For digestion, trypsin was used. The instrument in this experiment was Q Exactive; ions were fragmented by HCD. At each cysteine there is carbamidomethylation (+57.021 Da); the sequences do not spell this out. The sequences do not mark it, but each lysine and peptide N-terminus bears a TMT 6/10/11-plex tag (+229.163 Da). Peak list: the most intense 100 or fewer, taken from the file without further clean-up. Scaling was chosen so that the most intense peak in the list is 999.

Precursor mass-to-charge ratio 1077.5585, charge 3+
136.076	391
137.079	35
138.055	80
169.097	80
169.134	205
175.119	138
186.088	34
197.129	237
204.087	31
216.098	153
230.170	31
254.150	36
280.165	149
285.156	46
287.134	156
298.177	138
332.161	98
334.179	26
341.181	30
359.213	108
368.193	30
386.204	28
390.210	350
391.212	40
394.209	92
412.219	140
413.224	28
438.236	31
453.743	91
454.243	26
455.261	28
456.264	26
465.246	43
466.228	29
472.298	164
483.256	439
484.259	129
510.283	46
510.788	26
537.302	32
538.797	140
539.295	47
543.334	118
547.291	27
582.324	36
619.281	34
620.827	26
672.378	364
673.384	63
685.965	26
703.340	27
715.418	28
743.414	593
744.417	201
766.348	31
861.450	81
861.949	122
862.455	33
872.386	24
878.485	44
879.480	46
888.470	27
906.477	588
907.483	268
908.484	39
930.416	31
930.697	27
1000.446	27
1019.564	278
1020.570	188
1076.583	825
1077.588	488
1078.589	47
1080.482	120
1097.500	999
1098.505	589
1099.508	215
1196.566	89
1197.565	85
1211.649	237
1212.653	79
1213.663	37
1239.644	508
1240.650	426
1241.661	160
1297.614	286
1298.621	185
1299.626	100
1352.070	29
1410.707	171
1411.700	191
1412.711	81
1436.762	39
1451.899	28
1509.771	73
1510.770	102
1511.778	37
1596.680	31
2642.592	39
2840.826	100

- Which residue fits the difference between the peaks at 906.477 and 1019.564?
  The separation is 113.087, consistent with leucine or isoleucine (L/I) at residue mass 113.084.

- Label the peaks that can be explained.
  175.119 [y1 +R]; 390.210 [y3 +SQ]; 619.281 [y5 +ND]; 766.348 [y6 +F]; 1000.446 [y8 +AY]; 1097.500 [y9 +P]; 1196.566 [y10 +V]; 1297.614 [y11 +T]; 1410.707 [y12 +I]; 1509.771 [y13 +V]; 359.213 [b1 +E]; 472.298 [b2 +I]; 543.334 [b3 +A]; 672.378 [b4 +E]; 743.414 [b5 +A]; 906.477 [b6 +Y]; 1019.564 [b7 +L]; 1239.644 [b9 +GY]; 1080.482 [y9-17]; 888.470 [b6-18]; 715.418 [a5]; 878.485 [a6]; 1211.649 [a9]; 169.097 [PA internal]; 169.134 [PV-28 internal]; 186.088 [NA internal]; 197.129 [PV internal]; 216.098 [TN internal]; 280.165 [PVT-18 internal]; 285.156 [NAV internal]; 287.134 [TNA internal]; 298.177 [PVT internal]; 332.161 [PAY internal]; 334.179 [YLG internal]; 386.204 [VTNA internal]; 412.219 [PVTN internal]; 483.256 [PVTNA internal]; 582.324 [PVTNAV internal]; 136.076 [Y immonium]; 230.170 [cleaved tag]; 137.079 [Y immonium M+1]; 391.212 [y3 M+1]; 413.224 [PVTN internal M+1]; 484.259 [PVTNA internal M+1]; 673.384 [b4 M+1]; 744.417 [b5 M+1]; 907.483 [b6 M+1]; 908.484 [b6 M+2]; 1020.570 [b7 M+1]; 1098.505 [y9 M+1]; 1099.508 [y9 M+2]; 1197.565 [y10 M+1]; 1212.653 [a9 M+1]; 1213.663 [a9 M+2]; 1240.650 [b9 M+1]; 1241.661 [b9 M+2]; 1298.621 [y11 M+1]; 1299.626 [y11 M+2]; 1411.700 [y12 M+1]; 1412.711 [y12 M+2]; 1510.770 [y13 M+1]; 1511.778 [y13 M+2]

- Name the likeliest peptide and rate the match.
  {"EIAEAYLGYPVTNAVITVPAYFNDSQR": "99%"}

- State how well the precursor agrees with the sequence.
  Using the theoretical m/z of 1077.5572, one obtains an error of +1.2 ppm.

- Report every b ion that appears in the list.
  b1, b2, b3, b4, b5, b6, b7 and b9.

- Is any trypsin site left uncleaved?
  The peptide contains none.

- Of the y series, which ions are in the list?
  y1, y3, y5, y6, y8, y9, y10, y11, y12 and y13.